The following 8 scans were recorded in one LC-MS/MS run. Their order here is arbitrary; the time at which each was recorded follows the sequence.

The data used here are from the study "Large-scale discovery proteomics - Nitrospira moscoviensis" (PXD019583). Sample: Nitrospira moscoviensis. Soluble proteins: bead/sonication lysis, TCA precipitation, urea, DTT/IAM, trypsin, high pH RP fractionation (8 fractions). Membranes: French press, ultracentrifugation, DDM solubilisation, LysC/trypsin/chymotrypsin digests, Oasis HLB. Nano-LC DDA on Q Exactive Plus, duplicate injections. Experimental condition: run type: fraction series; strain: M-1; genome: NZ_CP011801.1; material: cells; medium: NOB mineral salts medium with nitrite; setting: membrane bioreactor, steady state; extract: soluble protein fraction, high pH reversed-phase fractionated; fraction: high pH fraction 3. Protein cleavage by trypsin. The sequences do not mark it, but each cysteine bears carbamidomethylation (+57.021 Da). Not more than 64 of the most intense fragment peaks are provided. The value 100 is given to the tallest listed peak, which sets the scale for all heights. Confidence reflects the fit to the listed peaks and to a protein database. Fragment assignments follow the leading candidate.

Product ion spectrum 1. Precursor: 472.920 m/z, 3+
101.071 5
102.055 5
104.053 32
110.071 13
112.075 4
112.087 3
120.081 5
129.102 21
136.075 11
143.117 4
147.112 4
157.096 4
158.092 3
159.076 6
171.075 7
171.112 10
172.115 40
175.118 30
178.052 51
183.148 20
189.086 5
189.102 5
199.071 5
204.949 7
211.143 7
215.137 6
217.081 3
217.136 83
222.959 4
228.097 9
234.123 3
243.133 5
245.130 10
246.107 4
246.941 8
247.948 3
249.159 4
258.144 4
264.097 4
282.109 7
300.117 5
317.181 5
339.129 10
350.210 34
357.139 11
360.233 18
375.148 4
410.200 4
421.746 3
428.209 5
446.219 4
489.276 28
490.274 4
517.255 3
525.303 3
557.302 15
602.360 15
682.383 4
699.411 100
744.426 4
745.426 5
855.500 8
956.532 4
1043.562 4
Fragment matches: 175.118 = y1, 360.233 = y3, 489.276 = y4, 602.360 = y5, 699.411 = y6, 350.210 = y6++, 855.500 = y8, 245.130 = b2, 158.092 = y1-NH3, 682.383 = y6-NH3, 217.136 = a2, 129.102 = int. GV-CO, 157.096 = int. GV, 159.076 = int. TG, 171.075 = int. ST-H2O, 183.148 = int. PI-CO, 189.086 = int. ST, 199.071 = int. ES-H2O, 211.143 = int. PI, 215.137 = int. IE-CO, 217.081 = int. ES, 228.097 = int. STG-H2O, 243.133 = int. IE, 246.107 = int. STG, 258.144 = int. TGV, 375.148 = int. ESTG, 525.303 = int. PIEGK, 102.055 = immonium E, 104.053 = immonium M, 112.087 = immonium R-NH3
Candidate sequences:
#1 MIESTGVPIEGKR	99%
Elution time: 31.2 minutes

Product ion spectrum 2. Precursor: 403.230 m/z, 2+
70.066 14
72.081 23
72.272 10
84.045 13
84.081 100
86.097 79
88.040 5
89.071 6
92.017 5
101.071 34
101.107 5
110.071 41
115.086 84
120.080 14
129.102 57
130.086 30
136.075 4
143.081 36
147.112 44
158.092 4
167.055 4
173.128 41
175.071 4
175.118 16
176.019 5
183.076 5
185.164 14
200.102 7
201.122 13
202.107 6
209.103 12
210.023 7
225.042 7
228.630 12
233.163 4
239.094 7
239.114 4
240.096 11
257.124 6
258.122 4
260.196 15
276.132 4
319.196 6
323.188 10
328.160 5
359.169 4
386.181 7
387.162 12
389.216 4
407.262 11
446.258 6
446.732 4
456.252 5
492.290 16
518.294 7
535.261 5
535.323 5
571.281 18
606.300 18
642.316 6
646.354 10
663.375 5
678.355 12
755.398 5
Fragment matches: 147.112 = y1, 260.196 = y2, 407.262 = y3, 535.323 = y4, 663.375 = y5, 143.081 = b2, 129.102 = y1-H2O, 130.086 = y1-NH3, 518.294 = y4-NH3, 646.354 = y5-NH3, 642.316 = b6-NH3, 115.086 = a2, 328.160 = int. AQQ, 389.216 = int. QFI, 84.045 = immonium Q-NH3, 84.081 = immonium K-NH3, 86.097 = immonium L/I, 101.071 = immonium Q, 101.107 = immonium K, 120.080 = immonium F
Candidate sequences:
#1 AAQQFIK	99%
Probably mixed in: ARVEDALHATK [z=3] - 319.196 = y3, 456.252 = b4, 571.281 = b5, 755.398 = b7
Elution time: 16.1 minutes

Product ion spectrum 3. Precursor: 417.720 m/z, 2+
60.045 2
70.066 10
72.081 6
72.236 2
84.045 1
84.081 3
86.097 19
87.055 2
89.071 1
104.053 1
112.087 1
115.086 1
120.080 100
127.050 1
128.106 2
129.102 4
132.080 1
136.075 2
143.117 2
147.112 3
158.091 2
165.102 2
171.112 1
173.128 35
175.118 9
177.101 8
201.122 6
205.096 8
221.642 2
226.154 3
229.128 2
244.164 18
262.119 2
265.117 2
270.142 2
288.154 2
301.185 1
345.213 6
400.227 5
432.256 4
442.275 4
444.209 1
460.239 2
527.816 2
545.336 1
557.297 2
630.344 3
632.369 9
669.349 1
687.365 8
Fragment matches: 147.112 = y1, 244.164 = y2, 345.213 = y3, 460.239 = y4, 630.344 = y6, 687.365 = y7, 205.096 = b2, 262.119 = b3, 129.102 = y1-H2O, 226.154 = y2-H2O, 669.349 = y7-H2O, 177.101 = a2, 143.117 = int. GL-CO, 171.112 = int. GL, 70.066 = immonium P, 84.081 = immonium K-NH3, 86.097 = immonium L/I, 120.080 = immonium F
Candidate sequences:
#1 FGGLDTPK	99%
Elution time: 30.1 minutes

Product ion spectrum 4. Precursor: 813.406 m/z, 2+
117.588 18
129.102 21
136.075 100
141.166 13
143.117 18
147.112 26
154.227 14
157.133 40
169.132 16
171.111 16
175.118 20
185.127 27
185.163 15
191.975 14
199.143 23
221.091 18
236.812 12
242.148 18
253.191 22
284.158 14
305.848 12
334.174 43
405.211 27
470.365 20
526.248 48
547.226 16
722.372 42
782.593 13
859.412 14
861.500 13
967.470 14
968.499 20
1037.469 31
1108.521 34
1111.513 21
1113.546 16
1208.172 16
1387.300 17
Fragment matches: 147.112 = y1, 526.248 = y4, 722.372 = y6, 1037.469 = y9, 1108.521 = y10, 185.127 = b2, 405.211 = b4, 129.102 = y1-H2O, 157.133 = a2, 143.117 = int. GL-CO, 171.111 = int. GL, 221.091 = int. YG, 242.148 = int. GLA, 284.158 = int. PVS, 334.174 = int. LYG, 136.075 = immonium Y
Candidate sequences:
#1 ALYGLAADEPVSYEK	99%
Elution time: 62.0 minutes

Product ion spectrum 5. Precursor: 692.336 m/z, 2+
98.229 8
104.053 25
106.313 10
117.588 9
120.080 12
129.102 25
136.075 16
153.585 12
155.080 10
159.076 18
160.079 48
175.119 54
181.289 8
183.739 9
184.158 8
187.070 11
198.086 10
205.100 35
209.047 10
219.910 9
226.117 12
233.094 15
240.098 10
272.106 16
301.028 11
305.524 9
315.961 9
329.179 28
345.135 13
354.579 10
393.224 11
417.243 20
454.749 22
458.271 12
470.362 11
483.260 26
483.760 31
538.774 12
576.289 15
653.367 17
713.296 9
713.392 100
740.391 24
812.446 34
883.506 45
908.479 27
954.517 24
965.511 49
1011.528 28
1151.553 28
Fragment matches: 175.119 = y1, 417.243 = y3, 653.367 = y5, 740.391 = y6, 908.479 = y8, 454.749 = y8++, 965.511 = y9, 483.260 = y9++, 1151.553 = y11, 576.289 = y11++, 233.094 = b2, 538.774 = y10-H2O++, 272.106 = b3-H2O, 713.296 = b8-H2O, 205.100 = a2, 226.117 = int. GPA, 104.053 = immonium M, 483.760 = y9++ M+1
Candidate sequences:
#1 MTGEGPASHVLER	99%
Elution time: 29.3 minutes

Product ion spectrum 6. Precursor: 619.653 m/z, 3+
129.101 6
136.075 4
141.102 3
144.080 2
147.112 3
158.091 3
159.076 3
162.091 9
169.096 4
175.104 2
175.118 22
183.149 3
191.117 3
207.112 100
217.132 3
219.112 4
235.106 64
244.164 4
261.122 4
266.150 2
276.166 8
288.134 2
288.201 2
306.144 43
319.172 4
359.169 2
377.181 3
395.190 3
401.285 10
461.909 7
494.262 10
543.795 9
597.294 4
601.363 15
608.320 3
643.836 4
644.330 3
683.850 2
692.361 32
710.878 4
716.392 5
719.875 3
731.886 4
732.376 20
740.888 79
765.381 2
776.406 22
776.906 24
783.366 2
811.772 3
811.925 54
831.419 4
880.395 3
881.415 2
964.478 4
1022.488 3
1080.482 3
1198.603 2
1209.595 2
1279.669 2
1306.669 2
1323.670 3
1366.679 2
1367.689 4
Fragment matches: 175.118 = y1, 288.201 = y2, 401.285 = y3, 601.363 = y5, 716.392 = y6, 831.419 = y7, 494.262 = y8++, 543.795 = y9++, 608.320 = y10++, 643.836 = y11++, 692.361 = y12++, 740.888 = y13++, 776.406 = y14++, 811.925 = y15++, 235.106 = b2, 306.144 = b3, 377.181 = b4, 158.091 = y1-NH3, 1198.603 = y10-NH3, 1366.679 = y12-NH3, 683.850 = y12-NH3++, 731.886 = y13-H2O++, 732.376 = y13-NH3++, 288.134 = b3-H2O, 359.169 = b4-H2O, 207.112 = a2, 141.102 = int. AP-CO, 169.096 = int. AP, 191.117 = int. FA-CO, 219.112 = int. FA, 266.150 = int. APP, 395.190 = int. PPAE, 776.906 = y14++ M+1, 1367.689 = y12-NH3 M+1
Candidate sequences:
#1 SFAAPPAEVRDDAELLR	99%
Elution time: 61.8 minutes

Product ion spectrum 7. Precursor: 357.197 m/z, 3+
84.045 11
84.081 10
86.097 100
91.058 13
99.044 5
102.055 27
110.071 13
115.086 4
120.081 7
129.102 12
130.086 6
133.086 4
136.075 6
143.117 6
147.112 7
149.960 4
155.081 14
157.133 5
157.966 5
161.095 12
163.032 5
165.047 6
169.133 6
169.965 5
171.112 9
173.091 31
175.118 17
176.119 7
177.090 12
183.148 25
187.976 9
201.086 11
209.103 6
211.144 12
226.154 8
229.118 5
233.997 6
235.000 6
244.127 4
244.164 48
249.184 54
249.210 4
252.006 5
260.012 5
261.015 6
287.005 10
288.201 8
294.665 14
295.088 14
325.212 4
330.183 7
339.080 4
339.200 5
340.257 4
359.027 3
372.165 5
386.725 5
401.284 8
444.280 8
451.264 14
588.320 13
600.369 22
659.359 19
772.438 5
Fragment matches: 175.118 = y1, 288.201 = y2, 451.264 = y3, 588.320 = y4, 294.665 = y4++, 659.359 = y5, 330.183 = y5++, 772.438 = y6, 386.725 = y6++, 201.086 = b2, 173.091 = a2, 372.165 = int. AHY, 84.045 = immonium E-H2O, 86.097 = immonium L/I, 102.055 = immonium E, 110.071 = immonium H, 136.075 = immonium Y
Candidate sequences:
#1 AEPLAHYLR	99%
Elution time: 34.8 minutes

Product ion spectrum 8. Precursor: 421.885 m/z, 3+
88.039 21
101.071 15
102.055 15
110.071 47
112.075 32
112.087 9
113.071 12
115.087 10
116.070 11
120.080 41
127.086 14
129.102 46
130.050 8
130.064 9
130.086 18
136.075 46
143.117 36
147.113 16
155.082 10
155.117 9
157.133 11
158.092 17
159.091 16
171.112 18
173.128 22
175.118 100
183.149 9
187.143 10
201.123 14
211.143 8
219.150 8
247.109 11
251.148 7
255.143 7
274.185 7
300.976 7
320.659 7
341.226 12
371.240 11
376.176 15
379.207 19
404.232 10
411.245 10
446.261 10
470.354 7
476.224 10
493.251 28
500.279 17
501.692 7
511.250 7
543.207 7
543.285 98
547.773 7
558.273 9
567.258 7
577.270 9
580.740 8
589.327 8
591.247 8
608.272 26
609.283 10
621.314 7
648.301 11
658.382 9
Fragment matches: 175.118 = y1, 379.207 = y3, 493.251 = y4, 608.272 = y5, 341.226 = b3, 543.285 = b5, 158.092 = y1-NH3, 476.224 = y4-NH3, 591.247 = y5-NH3, 127.086 = b2-NH3++, 88.039 = immonium D, 112.087 = immonium R-NH3, 120.080 = immonium F
Candidate sequences:
#1 RLASDIDNGFR	99%
Elution time: 33.3 minutes